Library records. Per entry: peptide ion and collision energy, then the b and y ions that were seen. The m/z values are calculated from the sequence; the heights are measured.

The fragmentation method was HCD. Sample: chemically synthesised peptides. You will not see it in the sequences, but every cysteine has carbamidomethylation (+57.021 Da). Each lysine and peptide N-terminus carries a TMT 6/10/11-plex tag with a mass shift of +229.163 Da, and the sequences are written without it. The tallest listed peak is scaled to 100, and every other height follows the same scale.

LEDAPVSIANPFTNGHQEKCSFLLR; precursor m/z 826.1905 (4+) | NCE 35
175.119 13 y(1)
288.203 2 y(2)
343.254 7 b(1)
472.297 4 b(2)
587.324 31 b(3)
606.988 4 y(13)+++
635.388 2 y(5)
641.363 2 y(8)++
656.010 2 y(14)+++
658.361 100 b(4)
688.361 18 y(15)+++
705.392 7 y(9)++
755.414 7 b(5)
773.922 7 y(10)++
795.418 4 y(6)
802.432 18 y(11)++
854.482 27 b(6)
859.454 16 y(12)++
909.978 33 y(13)++
941.514 49 b(7)
983.512 16 y(14)++
1032.038 80 y(15)++
1054.598 7 b(8)
1089.060 27 y(16)++
1124.578 22 y(17)++
1181.120 4 y(18)++
1224.636 7 y(19)++
1239.678 9 b(10)
1409.777 2 y(9)

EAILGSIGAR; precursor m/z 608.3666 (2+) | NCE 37
175.119 84 y(1)
246.156 7 y(2)
303.178 11 y(3)
359.213 67 b(1)
416.262 10 y(4)
430.250 73 b(2)
503.294 8 y(5)
543.334 93 b(3)
560.315 36 y(6)
656.418 46 b(4)
673.399 55 y(7)
713.440 54 b(5)
786.483 40 y(8)
800.472 99 b(6)
857.520 100 y(9)
913.556 14 b(7)
970.577 31 b(8)
1041.614 27 b(9)

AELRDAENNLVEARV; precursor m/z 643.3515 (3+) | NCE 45
118.086 3 y(1)
274.187 9 y(2)
301.207 37 b(1)
345.224 76 y(3)
350.221 13 b(4)++
407.735 30 b(5)++
430.250 89 b(2)
443.253 8 b(6)++
474.267 47 y(4)
507.775 18 b(7)++
543.334 34 b(3)
564.796 41 b(8)++
573.336 26 y(5)
621.817 100 b(9)++
678.359 24 b(10)++
686.420 8 y(6)
727.894 5 b(11)++
749.902 2 y(13)++
792.415 6 b(12)++
800.462 6 y(7)
827.934 4 b(13)++
914.505 6 y(8)
1014.542 2 b(7)
1114.585 6 y(10)
1128.585 3 b(8)
1229.612 3 y(11)
1242.628 5 b(9)

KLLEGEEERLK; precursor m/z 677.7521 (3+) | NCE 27
323.234 31 y(3)++
376.276 16 y(1)
387.755 96 y(4)++
407.302 5 b(3)++
452.277 46 y(5)++
471.823 3 b(4)++
489.360 11 y(2)
545.309 100 y(7)++
564.855 6 b(6)++
587.428 7 b(1)
609.830 5 y(8)++
629.376 6 b(7)++
722.914 10 y(10)++
771.948 14 b(9)++
828.490 10 b(10)++
942.639 19 b(4)
1128.703 7 b(6)
1257.745 12 b(7)
1386.788 5 b(8)

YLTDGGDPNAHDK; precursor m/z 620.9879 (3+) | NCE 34
314.684 34 y(3)++
350.203 18 y(4)++
376.276 27 y(1)
393.234 10 b(1)
407.224 10 y(5)++
455.751 100 y(6)++
491.303 43 y(2)
506.318 9 b(2)
513.264 1 y(7)++
570.286 5 y(9)++
607.365 6 b(3)
627.799 1 y(10)++
628.362 32 y(3)
678.323 1 y(11)++
685.831 1 b(11)++
699.399 11 y(4)
722.392 17 b(4)
734.865 2 y(12)++
743.344 2 b(12)++
813.442 4 y(5)
836.435 5 b(6)
910.494 3 y(6)
951.462 64 b(7)
1162.558 3 b(9)
1233.595 3 b(10)